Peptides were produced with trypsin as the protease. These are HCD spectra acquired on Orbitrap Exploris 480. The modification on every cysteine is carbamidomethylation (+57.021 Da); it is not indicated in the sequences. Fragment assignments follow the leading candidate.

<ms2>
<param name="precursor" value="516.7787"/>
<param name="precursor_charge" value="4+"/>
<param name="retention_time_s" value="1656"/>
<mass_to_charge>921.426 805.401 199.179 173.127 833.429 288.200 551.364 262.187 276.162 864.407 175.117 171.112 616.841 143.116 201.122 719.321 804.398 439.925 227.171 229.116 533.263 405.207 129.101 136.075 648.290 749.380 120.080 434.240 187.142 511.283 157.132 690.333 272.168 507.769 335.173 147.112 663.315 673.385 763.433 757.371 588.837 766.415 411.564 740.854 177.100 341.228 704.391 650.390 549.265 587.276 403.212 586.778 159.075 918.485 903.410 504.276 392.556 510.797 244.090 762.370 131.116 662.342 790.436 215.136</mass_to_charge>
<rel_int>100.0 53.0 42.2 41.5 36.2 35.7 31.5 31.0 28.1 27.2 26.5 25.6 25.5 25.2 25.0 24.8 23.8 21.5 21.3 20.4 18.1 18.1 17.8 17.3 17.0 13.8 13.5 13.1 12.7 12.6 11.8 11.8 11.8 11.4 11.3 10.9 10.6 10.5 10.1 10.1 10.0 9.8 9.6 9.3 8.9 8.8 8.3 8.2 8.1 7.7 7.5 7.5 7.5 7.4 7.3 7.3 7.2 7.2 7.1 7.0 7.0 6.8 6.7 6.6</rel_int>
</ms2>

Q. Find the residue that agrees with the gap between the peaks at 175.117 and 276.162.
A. The peaks are 101.045 apart, matching threonine (T) with residue mass 101.048.

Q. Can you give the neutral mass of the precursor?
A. 2063.086 Da, the result of (m/z minus 1.00728) times 4.

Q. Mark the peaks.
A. {"y1 +R": 175.117, "y2 +T": 276.162, "y3 +E": 405.207, "y4 +Q": 533.263, "y5 +D": 648.290, "y6 +A": 719.321, "y10++": 587.276, "y13++ +PDK": 757.371, "b3 +ALR": 341.228, "b5 +PL": 551.364, "b7 +PD": 763.433, "b10+++ +KFH": 392.556, "b11++ +G": 616.841, "b11+++": 411.564, "b12++ +L": 673.385, "b14++ +AD": 766.415, "b14+++": 511.283, "y14-NH3++": 805.401, "b9-H2O++": 510.797, "a2": 157.132, "Imm-F": 120.080}

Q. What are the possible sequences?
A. ALRPLPDKFHGLADQETR
Match confidence: 0.99

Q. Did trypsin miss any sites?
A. 1 skipped, after K8.